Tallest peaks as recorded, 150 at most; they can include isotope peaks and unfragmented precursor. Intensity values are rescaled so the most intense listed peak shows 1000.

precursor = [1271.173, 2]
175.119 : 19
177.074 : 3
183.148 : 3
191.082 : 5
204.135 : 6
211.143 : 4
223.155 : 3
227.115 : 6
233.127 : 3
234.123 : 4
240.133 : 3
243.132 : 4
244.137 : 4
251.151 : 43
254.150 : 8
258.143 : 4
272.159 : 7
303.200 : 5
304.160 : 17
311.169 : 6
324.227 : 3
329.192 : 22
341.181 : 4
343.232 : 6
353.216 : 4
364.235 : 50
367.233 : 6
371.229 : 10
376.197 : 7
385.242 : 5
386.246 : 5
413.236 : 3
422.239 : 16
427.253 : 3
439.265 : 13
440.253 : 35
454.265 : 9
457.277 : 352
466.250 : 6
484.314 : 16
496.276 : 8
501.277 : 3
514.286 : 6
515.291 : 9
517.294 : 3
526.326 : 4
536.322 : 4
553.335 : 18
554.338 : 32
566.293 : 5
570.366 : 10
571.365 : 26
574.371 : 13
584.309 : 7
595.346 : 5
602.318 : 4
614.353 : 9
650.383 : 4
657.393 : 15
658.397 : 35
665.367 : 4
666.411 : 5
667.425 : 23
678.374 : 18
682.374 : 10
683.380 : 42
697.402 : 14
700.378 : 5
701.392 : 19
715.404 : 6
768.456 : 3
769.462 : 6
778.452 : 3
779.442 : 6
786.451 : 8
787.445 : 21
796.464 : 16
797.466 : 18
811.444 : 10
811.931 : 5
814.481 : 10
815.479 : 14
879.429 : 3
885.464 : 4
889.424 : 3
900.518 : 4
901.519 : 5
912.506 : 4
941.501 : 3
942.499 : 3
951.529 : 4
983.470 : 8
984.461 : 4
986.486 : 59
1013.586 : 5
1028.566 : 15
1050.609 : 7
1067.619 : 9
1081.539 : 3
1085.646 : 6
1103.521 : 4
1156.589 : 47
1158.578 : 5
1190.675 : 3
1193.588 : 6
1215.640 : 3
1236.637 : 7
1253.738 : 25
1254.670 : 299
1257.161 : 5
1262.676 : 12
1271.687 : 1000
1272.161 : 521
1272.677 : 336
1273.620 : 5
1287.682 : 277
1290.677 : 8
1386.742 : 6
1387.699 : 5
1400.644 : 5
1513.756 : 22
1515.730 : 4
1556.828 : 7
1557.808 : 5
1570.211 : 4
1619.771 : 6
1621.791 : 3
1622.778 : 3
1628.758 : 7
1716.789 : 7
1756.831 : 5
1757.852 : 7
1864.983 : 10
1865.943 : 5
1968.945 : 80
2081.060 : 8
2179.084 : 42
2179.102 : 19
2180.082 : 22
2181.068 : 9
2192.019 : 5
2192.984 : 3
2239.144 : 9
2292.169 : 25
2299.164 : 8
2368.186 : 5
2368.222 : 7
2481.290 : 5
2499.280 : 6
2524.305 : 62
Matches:
1. SRPLSHPALAAADPELAALVGAEER, probability 60%
2. something unlisted, probability 40%
Measured neutral mass: 2540.331 Da
Fragment matches: y1 at 175.119 | y2 at 304.160 | y10 at 1028.566 | y12 at 1254.670 | b6 at 678.374 | b13 at 1287.682 | b15 at 1513.756 | b19²⁺ at 941.501 | y12-H2O at 1236.637 | b2-NH3 at 227.115 | b9-NH3 at 942.499 | b19-NH3 at 1864.983 | precursor-NH3²⁺ at 1262.676 | internal PALA at 353.216 | internal PELAAL at 595.346

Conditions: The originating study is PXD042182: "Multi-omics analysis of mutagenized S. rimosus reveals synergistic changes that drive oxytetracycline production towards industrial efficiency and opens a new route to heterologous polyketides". Species of origin: Streptomyces rimosus subsp. rimosus. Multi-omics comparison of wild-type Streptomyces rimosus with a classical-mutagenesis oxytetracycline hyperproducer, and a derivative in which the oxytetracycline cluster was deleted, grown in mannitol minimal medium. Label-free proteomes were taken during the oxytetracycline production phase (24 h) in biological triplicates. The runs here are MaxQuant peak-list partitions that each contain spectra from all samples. Peptides were generated by digestion with trypsin. MS used: Q Exactive HF. Fragments with a clear isotope pattern were recalculated as singly charged ions.